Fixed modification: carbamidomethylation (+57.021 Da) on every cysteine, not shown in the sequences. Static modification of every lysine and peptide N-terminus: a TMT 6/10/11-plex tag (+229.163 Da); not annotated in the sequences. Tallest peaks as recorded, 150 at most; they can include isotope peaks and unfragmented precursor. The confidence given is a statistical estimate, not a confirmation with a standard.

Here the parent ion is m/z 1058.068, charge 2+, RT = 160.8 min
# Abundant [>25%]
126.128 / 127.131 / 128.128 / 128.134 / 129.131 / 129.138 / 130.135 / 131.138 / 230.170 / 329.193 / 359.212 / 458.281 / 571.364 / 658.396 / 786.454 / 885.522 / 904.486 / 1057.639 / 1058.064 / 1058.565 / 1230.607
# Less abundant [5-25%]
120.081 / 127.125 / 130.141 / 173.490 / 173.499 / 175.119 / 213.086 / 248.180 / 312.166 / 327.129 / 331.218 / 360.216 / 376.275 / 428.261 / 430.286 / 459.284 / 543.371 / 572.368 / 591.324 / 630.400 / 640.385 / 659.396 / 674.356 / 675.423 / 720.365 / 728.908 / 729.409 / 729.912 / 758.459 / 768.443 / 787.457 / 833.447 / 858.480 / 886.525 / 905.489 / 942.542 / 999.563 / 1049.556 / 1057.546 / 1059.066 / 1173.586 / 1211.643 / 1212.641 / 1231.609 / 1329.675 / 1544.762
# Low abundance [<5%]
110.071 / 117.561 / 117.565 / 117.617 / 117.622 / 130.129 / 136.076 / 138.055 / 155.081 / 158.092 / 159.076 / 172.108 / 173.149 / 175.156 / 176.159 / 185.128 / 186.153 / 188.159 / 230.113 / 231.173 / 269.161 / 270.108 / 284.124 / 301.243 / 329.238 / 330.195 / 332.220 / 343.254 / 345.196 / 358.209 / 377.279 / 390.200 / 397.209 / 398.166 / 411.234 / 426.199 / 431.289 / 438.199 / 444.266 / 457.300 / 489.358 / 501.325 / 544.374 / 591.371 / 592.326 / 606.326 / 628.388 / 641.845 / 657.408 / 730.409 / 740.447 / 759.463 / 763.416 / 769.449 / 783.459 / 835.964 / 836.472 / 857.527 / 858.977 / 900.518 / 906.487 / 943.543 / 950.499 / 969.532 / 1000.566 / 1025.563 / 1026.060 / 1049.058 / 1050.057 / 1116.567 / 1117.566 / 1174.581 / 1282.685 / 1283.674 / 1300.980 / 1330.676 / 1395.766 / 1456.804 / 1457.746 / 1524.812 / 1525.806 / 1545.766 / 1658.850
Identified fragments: y(1) = 175.119, y(3) = 329.193, y(4) = 428.261, y(5) = 591.324, y(6) = 720.365, y(7) = 833.447, y(8) = 904.486, y(10) = 1116.567, y(11) = 1173.586, y(12) = 1230.607, y(13) = 1329.675, y(14) = 1457.746, y(15) = 1544.762, b(1) = 359.212, b(2) = 458.281, b(3) = 571.364, b(4) = 658.396, b(5) = 786.454, b(6) = 885.522, b(7) = 942.542, b(8) = 999.563, b(10) = 1211.643, b(11) = 1282.685, b(12) = 1395.766, b(13) = 1524.812, y(1)-17 = 158.092, y(3)-17 = 312.166, y(4)-17 = 411.234, b(4)-18 = 640.385, b(5)-18 = 768.443, a(1) = 331.218, a(2) = 430.286, a(3) = 543.371, a(4) = 630.400, a(5) = 758.459, a(6) = 857.527, precursor-18^2 = 1049.058, precursor-17^2 = 1049.556, precursor^2 = 1058.064, internal-GP = 155.081, internal-AL = 185.128, internal-PD = 213.086, internal-GPD = 270.108, internal-PDA = 284.124, internal-GGPD = 327.129, internal-PDAL = 397.209, imm Y = 136.076, whole tag = 230.170, reporter ion = 126.128, reporter ion = 127.125, reporter ion = 127.131, reporter ion = 128.128, reporter ion = 128.134, reporter ion = 129.131, reporter ion = 129.138, reporter ion = 130.129, reporter ion = 130.135, reporter ion = 130.141, reporter ion = 131.138, whole tag isotope = 231.173, y(3) isotope = 330.195, a(1) isotope = 332.220, b(1) isotope = 360.216, a(2) isotope = 431.289, b(2) isotope = 459.284, a(3) isotope = 544.374, b(3) isotope = 572.368, y(5) isotope = 592.326, b(4) isotope = 659.396, a(5) isotope = 759.463, b(5)-18 isotope = 769.449, b(5) isotope = 787.457, b(6) isotope = 886.525, y(8) isotope = 905.489, y(8) 2nd isotope = 906.487, b(7) isotope = 943.543, b(8) isotope = 1000.566, precursor-17^2 isotope = 1050.057, precursor^2 isotope = 1058.565, precursor^2 2nd isotope = 1059.066, y(10) isotope = 1117.566, y(11) isotope = 1174.581, b(10) isotope = 1212.641, y(12) isotope = 1231.609, y(13) isotope = 1330.676, b(13) isotope = 1525.806, y(15) isotope = 1545.766
ID: EVLSQVGGPDALEYVPGR (almost certain, 99%)
Mods: only the fixed ones | Monoisotopic mass: 2114.1211 Da | Bond coverage: 15 of 17 | From protein: Isoleucine--tRNA ligase, mitochondrial (IARS2, A0A0B8RZH4) | Species: Sus scrofa | Residues whose order the peaks leave open: P9-D10, P16-G17

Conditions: The sample under study is from Sus scrofa domesticus. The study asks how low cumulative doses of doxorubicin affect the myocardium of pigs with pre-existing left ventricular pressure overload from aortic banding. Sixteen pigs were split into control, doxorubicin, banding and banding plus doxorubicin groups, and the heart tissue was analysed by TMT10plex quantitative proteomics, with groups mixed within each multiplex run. Experimental condition: strain: Large White; material: myocardial tissue. The proteins had been digested by trypsin. The instrument was Orbitrap Fusion, and the fragmentation method was HCD.